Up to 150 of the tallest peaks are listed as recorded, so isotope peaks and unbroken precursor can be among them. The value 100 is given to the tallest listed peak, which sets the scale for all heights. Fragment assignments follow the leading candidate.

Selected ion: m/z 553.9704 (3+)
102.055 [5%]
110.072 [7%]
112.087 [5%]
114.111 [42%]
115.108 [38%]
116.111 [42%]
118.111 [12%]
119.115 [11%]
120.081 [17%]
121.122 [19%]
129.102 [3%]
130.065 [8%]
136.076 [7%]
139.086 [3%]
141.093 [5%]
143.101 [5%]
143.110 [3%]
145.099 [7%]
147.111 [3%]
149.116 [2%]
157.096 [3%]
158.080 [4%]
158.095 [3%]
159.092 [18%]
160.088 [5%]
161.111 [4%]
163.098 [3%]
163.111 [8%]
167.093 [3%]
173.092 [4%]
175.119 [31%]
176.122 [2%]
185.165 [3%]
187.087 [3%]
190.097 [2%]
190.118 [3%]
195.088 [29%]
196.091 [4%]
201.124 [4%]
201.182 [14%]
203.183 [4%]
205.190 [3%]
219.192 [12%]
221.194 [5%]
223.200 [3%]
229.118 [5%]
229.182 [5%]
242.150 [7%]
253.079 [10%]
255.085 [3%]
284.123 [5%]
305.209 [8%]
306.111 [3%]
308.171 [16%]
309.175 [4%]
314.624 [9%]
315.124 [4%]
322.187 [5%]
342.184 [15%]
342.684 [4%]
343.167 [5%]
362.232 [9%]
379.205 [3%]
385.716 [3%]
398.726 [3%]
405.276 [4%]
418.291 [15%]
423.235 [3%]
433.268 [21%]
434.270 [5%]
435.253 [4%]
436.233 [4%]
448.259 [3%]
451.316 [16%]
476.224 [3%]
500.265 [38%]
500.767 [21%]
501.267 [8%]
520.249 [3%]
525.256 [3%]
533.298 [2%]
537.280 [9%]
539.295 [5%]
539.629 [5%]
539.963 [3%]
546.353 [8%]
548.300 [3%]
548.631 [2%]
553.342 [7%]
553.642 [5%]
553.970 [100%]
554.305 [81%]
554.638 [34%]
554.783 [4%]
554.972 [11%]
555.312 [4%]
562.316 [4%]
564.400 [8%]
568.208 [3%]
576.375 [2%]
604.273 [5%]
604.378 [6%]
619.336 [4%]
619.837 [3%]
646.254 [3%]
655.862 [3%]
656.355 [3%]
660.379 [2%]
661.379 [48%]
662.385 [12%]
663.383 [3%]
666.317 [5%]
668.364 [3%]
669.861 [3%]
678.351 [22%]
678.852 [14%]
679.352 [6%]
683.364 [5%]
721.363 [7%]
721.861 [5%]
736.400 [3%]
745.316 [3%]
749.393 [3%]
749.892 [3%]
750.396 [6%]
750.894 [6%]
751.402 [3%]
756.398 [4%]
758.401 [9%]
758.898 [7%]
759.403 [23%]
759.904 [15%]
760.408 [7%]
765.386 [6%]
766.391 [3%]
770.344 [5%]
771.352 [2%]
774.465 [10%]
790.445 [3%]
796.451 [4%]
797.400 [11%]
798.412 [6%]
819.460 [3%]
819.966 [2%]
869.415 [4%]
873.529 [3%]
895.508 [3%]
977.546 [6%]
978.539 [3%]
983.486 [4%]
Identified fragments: y1+ +R = 175.119; y2+ +F = 322.187; y3+ +T = 423.235; y4+ +N = 537.280; y5+ +E = 666.317; y6+ +V = 765.386; y8+ +IV = 977.546; b1+ +(+304.21)-G = 362.232; b2+ +A = 433.268; b3+ +L = 546.353; b4+ +D(+21.98) = 683.364; b5+ +I = 796.451; b6+ +V = 895.508; y1-NH3+ = 158.095; y4-NH3+ = 520.249; a2+ = 405.276; precursor-NH3+++ = 548.300; precursor+++ = 553.970; imm. E = 102.055; imm. R-NH3 = 112.087; tag reporter = 114.111; tag reporter = 115.108; tag reporter = 116.111; tag reporter = 118.111; tag reporter = 119.115; tag reporter = 121.122; y1+ isotope = 176.122; b2+ isotope = 434.270; precursor-NH3+++ isotope = 548.631; precursor+++ isotope = 554.305; precursor+++ 2nd isotope = 554.638; precursor+++ 3rd isotope = 554.972; y6+ isotope = 766.391
Peptide: (+304.21)-GALDIVVENTFR + a sodium ion in place of a proton (+21.982 Da) (site open)
Confidence in the match: highly likely, 90%
Observed mass: 1658.889 Da

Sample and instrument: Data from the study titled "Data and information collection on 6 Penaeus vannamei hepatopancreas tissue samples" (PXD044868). Taxon: Penaeus vannamei. Recorded for this sample: material: hepatopancreas; treatment: white spot syndrome virus infection; time: 12 h post infection. The digestion used trypsin. Instrument for these spectra: Q Exactive HF.